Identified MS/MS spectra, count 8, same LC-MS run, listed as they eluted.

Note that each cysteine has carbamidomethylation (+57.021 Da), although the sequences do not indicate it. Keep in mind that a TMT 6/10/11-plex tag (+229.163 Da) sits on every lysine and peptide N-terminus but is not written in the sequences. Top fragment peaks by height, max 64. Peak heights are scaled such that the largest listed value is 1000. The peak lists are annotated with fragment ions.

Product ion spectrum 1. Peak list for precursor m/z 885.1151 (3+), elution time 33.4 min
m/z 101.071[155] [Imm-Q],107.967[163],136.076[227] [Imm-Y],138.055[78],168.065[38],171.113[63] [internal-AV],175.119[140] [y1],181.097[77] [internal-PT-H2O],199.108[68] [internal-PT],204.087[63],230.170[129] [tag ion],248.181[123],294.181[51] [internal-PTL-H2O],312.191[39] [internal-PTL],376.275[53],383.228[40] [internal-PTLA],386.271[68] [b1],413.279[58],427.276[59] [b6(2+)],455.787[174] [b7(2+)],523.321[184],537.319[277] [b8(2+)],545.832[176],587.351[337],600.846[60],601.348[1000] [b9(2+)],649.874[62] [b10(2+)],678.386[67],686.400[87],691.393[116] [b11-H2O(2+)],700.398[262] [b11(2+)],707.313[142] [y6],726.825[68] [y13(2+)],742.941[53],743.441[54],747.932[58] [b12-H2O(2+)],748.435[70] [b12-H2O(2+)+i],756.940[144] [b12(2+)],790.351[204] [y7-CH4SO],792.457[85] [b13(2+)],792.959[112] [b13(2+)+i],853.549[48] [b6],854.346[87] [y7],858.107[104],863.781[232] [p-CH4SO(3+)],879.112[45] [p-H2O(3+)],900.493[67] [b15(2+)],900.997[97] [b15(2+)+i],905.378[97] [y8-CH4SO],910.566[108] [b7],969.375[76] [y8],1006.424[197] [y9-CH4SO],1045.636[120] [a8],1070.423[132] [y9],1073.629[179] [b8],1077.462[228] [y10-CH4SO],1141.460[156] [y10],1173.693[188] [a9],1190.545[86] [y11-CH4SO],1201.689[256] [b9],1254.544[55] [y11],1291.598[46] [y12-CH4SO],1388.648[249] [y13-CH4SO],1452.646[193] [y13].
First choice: RIPSAVGYQPTLATDM(+15.99)GSMQER 0.85; or RIPSAVGYQPTLATDMGSM(+15.99)QER 0.10
Same sequence; the site is what is uncertain.
Theoretical neutral mass: 2652.3203 Da
Precursor error: +1.2 ppm
Measured neutral mass: 2652.323 Da

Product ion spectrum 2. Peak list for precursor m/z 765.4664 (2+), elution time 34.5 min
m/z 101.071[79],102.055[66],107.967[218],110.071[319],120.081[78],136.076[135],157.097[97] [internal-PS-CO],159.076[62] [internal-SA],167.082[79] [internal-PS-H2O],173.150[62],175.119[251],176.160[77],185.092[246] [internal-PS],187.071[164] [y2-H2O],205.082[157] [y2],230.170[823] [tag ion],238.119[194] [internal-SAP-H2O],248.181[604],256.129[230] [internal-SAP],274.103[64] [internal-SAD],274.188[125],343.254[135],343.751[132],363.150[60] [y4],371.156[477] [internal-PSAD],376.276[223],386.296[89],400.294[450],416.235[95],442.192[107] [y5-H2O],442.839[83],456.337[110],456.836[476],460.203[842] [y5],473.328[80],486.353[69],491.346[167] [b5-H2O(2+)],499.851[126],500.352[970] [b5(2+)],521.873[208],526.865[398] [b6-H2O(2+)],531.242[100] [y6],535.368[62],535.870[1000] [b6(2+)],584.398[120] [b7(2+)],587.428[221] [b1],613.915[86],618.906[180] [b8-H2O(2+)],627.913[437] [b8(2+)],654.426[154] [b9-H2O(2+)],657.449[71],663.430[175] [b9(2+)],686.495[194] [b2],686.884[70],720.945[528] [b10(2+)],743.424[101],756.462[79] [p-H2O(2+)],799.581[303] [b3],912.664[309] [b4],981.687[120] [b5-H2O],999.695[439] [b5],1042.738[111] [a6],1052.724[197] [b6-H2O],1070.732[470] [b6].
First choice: KVIISAPSADA 0.99
Theoretical neutral mass: 1528.9230 Da
Precursor error: -3.1 ppm
Measured neutral mass: 1528.918 Da

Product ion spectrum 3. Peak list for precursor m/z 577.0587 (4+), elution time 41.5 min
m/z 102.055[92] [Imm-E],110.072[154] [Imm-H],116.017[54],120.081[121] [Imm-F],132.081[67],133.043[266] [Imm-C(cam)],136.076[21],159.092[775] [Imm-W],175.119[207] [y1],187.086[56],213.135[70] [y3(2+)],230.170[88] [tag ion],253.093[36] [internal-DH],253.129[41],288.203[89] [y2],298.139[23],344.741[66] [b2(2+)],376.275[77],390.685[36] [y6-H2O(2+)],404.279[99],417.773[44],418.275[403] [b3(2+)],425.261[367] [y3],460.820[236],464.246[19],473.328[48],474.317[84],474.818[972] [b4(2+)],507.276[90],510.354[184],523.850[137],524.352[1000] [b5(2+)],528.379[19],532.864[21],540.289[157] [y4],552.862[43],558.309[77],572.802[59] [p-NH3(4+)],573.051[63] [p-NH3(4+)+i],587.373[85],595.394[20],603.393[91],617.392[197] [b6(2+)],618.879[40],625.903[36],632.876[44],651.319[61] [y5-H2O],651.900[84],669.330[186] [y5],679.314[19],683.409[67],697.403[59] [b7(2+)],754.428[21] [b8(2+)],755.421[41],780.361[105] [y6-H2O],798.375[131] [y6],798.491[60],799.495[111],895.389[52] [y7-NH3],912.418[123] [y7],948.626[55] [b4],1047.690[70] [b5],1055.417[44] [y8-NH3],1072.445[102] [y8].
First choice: KTFLVWCNEEDHLR 0.99
Theoretical neutral mass: 2304.2091 Da
Precursor error: -1.5 ppm
Measured neutral mass: 2304.206 Da

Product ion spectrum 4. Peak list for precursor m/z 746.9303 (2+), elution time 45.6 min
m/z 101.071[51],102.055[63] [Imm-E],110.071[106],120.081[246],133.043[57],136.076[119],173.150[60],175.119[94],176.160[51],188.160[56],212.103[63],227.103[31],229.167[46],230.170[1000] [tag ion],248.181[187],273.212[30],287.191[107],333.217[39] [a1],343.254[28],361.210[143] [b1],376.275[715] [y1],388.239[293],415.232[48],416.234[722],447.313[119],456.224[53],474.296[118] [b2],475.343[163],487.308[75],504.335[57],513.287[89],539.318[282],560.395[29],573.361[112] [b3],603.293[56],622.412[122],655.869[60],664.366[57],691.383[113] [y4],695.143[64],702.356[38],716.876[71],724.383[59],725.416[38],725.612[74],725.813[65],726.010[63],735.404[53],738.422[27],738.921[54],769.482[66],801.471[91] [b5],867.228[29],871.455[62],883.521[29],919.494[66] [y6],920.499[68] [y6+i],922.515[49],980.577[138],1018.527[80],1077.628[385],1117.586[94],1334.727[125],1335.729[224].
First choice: MLVLDEADK isolated at M+1 0.98
Theoretical neutral mass: 1490.8420 Da
Measured neutral mass: 1491.846 Da (M+1 peak)

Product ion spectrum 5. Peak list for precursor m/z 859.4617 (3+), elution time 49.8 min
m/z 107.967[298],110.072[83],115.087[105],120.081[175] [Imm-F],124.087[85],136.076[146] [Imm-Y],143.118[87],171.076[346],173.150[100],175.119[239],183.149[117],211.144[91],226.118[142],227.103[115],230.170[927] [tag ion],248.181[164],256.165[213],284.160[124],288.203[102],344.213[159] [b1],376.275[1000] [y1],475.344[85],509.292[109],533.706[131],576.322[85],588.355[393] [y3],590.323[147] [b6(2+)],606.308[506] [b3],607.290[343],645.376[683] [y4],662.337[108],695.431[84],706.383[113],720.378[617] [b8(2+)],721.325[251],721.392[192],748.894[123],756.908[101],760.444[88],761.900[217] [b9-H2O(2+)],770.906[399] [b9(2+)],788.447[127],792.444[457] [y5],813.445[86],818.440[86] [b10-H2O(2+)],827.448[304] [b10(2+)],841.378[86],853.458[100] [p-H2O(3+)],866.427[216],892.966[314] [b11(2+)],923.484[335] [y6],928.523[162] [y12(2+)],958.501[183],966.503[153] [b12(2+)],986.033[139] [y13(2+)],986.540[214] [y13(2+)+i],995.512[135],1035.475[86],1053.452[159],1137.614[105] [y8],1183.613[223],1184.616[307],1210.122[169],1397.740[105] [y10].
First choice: NFN(+0.98)DKTPYTIMFGPDK 0.98
Theoretical neutral mass: 2575.3601 Da
Precursor error: +1.2 ppm
Measured neutral mass: 2575.363 Da

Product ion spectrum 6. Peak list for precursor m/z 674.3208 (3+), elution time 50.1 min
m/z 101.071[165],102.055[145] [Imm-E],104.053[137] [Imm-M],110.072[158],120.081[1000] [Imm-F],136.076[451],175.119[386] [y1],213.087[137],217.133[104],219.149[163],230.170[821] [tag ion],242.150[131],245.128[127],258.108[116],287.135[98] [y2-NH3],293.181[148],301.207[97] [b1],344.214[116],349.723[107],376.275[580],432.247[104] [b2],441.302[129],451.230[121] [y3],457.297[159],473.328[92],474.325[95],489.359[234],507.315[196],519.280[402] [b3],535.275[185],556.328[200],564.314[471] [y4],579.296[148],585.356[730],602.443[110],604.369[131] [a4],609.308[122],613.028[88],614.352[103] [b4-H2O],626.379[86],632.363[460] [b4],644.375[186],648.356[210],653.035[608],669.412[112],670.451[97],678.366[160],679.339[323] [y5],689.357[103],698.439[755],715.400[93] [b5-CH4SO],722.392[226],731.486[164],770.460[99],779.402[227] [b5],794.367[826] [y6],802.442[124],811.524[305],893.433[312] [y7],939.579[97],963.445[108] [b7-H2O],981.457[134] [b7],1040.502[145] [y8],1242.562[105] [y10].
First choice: AMSIM(+15.99)N(+0.98)SFVN(+0.98)DIFER 0.95
Theoretical neutral mass: 2019.9485 Da
Precursor error: -3.9 ppm
Measured neutral mass: 2019.941 Da

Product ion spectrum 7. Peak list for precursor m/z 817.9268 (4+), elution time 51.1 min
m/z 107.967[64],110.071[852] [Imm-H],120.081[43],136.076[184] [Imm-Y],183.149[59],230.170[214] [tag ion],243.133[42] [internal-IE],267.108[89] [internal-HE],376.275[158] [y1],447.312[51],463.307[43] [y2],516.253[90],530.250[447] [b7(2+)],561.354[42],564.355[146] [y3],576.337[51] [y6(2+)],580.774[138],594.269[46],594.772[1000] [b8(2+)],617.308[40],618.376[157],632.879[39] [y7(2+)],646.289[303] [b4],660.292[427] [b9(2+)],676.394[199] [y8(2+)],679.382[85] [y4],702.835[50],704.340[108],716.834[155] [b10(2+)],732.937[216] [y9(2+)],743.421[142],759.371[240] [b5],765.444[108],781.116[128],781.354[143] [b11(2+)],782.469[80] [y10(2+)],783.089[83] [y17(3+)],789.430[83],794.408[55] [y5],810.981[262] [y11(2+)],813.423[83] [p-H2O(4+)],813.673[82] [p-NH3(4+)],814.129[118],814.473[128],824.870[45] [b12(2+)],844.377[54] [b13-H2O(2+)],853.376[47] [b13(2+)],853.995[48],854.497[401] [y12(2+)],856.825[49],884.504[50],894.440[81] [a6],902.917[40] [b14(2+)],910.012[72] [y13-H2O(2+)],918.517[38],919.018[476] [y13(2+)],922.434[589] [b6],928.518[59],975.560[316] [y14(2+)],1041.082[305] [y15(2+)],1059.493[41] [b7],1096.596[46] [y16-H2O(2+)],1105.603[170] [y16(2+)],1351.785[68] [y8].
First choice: EGN(+0.98)DLYHEMIESGVISLKDDTSK 0.95
Theoretical neutral mass: 3267.6789 Da
Precursor error: -0.3 ppm
Measured neutral mass: 3267.678 Da

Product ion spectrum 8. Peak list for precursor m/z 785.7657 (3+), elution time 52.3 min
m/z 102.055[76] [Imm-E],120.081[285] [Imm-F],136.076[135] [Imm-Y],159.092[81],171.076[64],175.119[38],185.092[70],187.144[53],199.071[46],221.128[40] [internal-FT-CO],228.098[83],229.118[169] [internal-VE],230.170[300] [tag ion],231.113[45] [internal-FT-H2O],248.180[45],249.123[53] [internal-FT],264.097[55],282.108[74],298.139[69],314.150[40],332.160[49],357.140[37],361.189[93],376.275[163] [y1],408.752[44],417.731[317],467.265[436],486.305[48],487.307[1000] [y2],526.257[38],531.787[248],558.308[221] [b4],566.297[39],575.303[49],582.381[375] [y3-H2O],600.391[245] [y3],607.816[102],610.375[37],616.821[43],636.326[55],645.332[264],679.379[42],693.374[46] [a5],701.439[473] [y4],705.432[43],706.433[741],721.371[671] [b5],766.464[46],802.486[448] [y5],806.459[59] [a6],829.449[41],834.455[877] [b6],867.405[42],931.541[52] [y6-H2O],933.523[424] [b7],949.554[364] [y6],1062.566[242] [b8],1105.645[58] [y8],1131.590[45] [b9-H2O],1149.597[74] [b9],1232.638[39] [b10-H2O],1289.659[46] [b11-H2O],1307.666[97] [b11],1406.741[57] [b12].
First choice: AGAEYIVESTGVFTTIE(-18.01)K 0.90
Theoretical neutral mass: 2354.2775 Da
Precursor error: -1.0 ppm
Measured neutral mass: 2354.275 Da

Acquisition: This one is from Eriocheir sinensis. Androgenic glands ground in liquid nitrogen, sonicated in lysis buffer, proteins digested; peptides likely fractionated and analysed by LC-MS/MS on a Q Exactive HF. The sample: material: androgenic gland. Proteins were digested with trypsin. Which instrument and fragmentation? Q Exactive HF and HCD.